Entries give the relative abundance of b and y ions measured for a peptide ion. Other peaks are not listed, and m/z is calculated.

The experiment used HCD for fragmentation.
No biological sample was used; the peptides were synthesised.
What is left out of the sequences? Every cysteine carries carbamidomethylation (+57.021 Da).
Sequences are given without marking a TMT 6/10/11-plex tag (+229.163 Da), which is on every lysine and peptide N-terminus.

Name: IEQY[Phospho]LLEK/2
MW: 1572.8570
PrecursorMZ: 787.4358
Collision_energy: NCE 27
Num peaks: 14
343.254 100 b1
376.276 99 y1
472.297 65 b2
505.318 32 y2
600.355 15 b3
618.402 18 y3
731.486 15 y4
843.385 13 b4
956.469 12 b5
974.516 10 y5
1069.553 17 b6
1102.575 12 y6
1198.596 28 b7
1231.617 14 y7

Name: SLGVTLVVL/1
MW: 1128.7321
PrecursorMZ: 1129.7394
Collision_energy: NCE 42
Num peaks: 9
231.170 1 y2
317.202 59 b1
430.286 33 b2
443.323 3 y4
487.308 100 b3
586.376 59 b4
687.424 54 b5
800.508 12 b6
899.576 2 b7

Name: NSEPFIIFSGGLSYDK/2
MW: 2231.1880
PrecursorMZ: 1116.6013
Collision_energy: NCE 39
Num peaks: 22
344.213 37 b1
376.276 100 y1
431.245 37 b2
491.303 18 y2
560.288 84 b3
654.366 12 y3
657.341 13 b4
741.398 17 y4
804.409 33 b5
854.482 4 y5
901.482 1 y14(2+)
911.504 6 y6
917.493 24 b6
968.525 12 y7
1030.577 10 b7
1055.557 10 y8
1177.646 3 b8
1202.625 13 y9
1264.677 1 b9
1315.710 7 y10
1428.794 2 y11
1672.915 2 y13

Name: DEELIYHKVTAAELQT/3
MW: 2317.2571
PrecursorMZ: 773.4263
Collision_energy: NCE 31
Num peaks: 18
120.066 8 y1
248.124 18 y2
345.197 6 b1
361.208 4 y3
474.240 4 b2
565.290 12 b7(2+)
603.282 12 b3
716.366 24 b4
743.919 44 b8(2+)
745.414 4 y11(2+)
793.453 28 b9(2+)
829.450 30 b5
843.977 18 b10(2+)
879.496 24 b11(2+)
915.014 36 b12(2+)
979.535 100 b13(2+)
992.514 18 b6
1036.077 46 b14(2+)

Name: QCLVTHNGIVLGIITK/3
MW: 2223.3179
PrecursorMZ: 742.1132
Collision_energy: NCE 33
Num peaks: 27
358.229 1 b1
376.276 16 y1
477.323 29 y2
484.763 11 b6(2+)
518.259 1 b2
541.784 25 b7(2+)
570.295 100 b8(2+)
590.407 32 y3
626.837 69 b9(2+)
631.344 5 b3
676.371 52 b10(2+)
697.440 1 y11(2+)
703.492 13 y4
730.412 13 b4
732.913 12 b11(2+)
760.513 58 y5
761.424 15 b12(2+)
817.966 6 b13(2+)
831.460 15 b5
873.597 29 y6
925.032 1 b15(2+)
968.518 3 b6
972.665 20 y7
1082.561 1 b7
1139.583 1 b8
1142.771 2 y9
1256.814 2 y10

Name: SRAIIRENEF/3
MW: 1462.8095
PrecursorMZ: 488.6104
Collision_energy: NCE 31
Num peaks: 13
166.086 100 y1
237.155 57 b2(2+)
272.674 15 b3(2+)
317.202 9 b1
329.216 15 b4(2+)
385.758 26 b5(2+)
463.809 7 b6(2+)
528.330 43 b7(2+)
649.873 11 b9(2+)
694.315 15 y5
807.400 37 y6
920.484 24 y7
991.521 30 y8

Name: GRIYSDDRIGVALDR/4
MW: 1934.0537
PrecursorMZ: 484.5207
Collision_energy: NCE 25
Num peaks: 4
175.119 25 y1
461.253 100 b6(2+)
507.788 75 y9(2+)
587.655 75 b14(3+)

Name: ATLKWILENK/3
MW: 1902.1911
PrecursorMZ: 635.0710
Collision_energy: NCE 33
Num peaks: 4
529.842 67 b5(2+)
586.384 100 b6(2+)
642.926 33 b7(2+)
732.445 67 y4

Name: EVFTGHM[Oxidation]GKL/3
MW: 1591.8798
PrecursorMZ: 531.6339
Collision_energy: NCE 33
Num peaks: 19
132.102 1 y1
347.212 6 y4(2+)
359.213 8 b1
415.741 27 y5(2+)
444.252 10 y6(2+)
450.742 99 b6(2+)
458.281 16 b2
489.360 10 y2
494.776 4 y7(2+)
524.260 31 b7(2+)
546.381 100 y3
552.771 6 b8(2+)
568.310 2 y8(2+)
605.350 14 b3
617.844 2 y9(2+)
693.417 31 y4
706.397 15 b4
763.419 75 b5
900.478 5 b6

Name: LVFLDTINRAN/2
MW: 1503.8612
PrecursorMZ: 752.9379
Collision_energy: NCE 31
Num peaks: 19
133.061 4 y1
204.098 4 y2
343.254 98 b1
360.199 2 y3
442.323 70 b2
474.242 5 y4
587.326 4 y5
589.391 32 b3
651.393 57 b9(2+)
686.911 35 b10(2+)
688.374 100 y6
702.475 21 b4
803.401 16 y7
817.502 89 b5
916.485 12 y8
918.550 16 b6
1031.634 6 b7
1063.553 19 y9
1162.621 20 y10

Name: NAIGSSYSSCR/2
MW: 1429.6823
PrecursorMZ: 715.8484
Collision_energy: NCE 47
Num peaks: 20
175.119 50 y1
335.150 13 y2
344.213 100 b1
380.158 2 y6(2+)
415.250 82 b2
422.182 9 y3
509.214 8 y4
528.334 31 b3
585.356 22 b4
672.277 4 y5
672.388 19 b5
759.309 2 y6
759.420 16 b6
846.341 2 y7
903.362 11 y8
922.483 2 b7
1009.515 1 b8
1016.447 4 y9
1087.484 5 y10
1256.578 2 b10